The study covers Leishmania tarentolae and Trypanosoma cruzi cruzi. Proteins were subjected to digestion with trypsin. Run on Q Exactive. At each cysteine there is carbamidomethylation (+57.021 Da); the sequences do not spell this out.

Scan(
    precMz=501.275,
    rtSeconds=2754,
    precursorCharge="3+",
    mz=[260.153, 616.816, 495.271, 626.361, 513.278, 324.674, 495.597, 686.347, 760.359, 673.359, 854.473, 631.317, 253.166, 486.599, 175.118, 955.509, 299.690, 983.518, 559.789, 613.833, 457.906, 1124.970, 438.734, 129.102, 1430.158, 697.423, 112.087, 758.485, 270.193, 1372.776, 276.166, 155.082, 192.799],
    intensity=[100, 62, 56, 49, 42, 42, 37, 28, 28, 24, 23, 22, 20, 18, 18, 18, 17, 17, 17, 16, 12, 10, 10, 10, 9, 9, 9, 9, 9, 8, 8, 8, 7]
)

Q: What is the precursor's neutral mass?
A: M = (m/z − 1.00728) × 3 = 1500.803 Da.

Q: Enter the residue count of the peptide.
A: The peptide has 12 residues.

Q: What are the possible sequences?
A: {"LRNELVEESRTR": "very high"}

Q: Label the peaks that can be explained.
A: [(260.153, "y4²⁺"), (616.816, "y10²⁺"), (495.271, "y8²⁺"), (626.361, "b5"), (513.278, "b4"), (324.674, "y5²⁺"), (495.597, "precursor-NH3³⁺"), (686.347, "y11-NH3²⁺"), (760.359, "y6-NH3"), (854.473, "b7"), (631.317, "y5-NH3"), (253.166, "b2-NH3"), (175.118, "y1"), (983.518, "b8"), (559.789, "y9²⁺"), (613.833, "b10²⁺"), (438.734, "y7²⁺"), (112.087, "R-NH3 immonium"), (270.193, "b2"), (276.166, "y2")]

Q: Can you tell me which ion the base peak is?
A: The peak at m/z 260.153 is the ion y4²⁺, which here means the last 4 residues (SRTR), charge 2+.